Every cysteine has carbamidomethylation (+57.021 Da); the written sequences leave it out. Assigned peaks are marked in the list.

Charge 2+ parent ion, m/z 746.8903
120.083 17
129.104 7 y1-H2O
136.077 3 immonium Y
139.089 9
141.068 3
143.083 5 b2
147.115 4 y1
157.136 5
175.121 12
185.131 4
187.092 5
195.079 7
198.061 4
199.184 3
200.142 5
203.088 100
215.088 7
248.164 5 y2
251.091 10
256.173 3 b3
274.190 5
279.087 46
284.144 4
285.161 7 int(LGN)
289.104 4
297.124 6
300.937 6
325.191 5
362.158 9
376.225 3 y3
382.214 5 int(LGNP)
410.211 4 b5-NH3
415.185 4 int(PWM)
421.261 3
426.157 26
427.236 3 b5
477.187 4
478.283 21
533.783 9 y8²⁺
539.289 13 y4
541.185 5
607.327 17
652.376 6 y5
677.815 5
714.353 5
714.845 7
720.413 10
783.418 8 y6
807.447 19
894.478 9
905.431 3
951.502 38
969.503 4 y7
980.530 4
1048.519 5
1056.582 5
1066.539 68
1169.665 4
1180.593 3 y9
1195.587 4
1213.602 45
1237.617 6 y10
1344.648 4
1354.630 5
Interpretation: AALGNPWMIYQTK [high]
Modifications: none | Formula: C69H105N17O18S | Precursor error: +7.8 ppm | Share of listed intensity explained: 15% | Backbone bonds with an ion: 11 of 12 | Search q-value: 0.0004 | Observed mass: 1491.766 Da
Probably mixed in: M(ox)MFDGSSIEGFVR (2+, m/z 746.34): y1 175.121, y2 274.190, b2 279.087, y3 421.261, b3 426.157, y4 478.283, b4 541.185, y5 607.327, y6 720.413, y7 807.447, y8 894.478, y9 951.502, y10 1066.539, y11 1213.602, y12 1344.648

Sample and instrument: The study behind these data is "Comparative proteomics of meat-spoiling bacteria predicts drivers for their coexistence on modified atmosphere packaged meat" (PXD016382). The sample: material: bacterial cells; medium: meat simulation medium; time: exponential growth phase. The sample was digested using trypsin. Fragmentation was carried out by HCD, with Q Exactive HF-X as the instrument.